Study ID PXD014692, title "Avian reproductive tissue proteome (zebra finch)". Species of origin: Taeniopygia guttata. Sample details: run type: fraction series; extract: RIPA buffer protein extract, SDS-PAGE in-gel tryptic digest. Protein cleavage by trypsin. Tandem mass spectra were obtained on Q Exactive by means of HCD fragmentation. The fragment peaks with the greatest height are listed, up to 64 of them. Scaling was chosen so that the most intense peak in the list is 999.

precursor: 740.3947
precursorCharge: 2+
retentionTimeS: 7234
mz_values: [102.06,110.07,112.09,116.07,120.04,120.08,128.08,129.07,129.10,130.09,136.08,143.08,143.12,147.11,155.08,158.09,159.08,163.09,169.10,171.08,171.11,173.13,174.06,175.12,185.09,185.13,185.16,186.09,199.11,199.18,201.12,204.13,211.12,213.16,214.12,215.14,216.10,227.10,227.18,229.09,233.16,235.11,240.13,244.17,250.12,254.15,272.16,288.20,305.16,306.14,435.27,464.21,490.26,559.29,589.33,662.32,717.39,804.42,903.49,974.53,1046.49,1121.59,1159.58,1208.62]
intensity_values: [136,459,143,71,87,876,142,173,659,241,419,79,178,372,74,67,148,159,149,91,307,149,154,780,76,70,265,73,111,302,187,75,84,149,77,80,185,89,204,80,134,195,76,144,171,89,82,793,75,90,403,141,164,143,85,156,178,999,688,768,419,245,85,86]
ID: IGTSFAVSQVSDLR
Posterior probability: 99%
Alternative assignments: none
Formula: C64H106N18O22 | Intensity explained: 51% | From protein: 18S rRNA (pseudouridine(1248)-N1)-methyltransferase (EMG1, H0ZSR8) | Species: Taeniopygia guttata
Marked peaks: 175.12 y1; 288.20 y2; 490.26 y4; 589.33 y5; 717.39 y6; 804.42 y7; 903.49 y8; 974.53 y9; 1121.59 y10; 1208.62 y11; 171.11 b2; 272.16 b3; 158.09 y1-NH3; 254.15 b3-H2O; 559.29 b6-H2O; 143.12 a2; 244.17 a3; 159.08 internal GT; 216.10 internal SQ; 235.11 internal SF; 306.14 internal SFA; 112.09 imm. R-NH3; 120.08 imm. F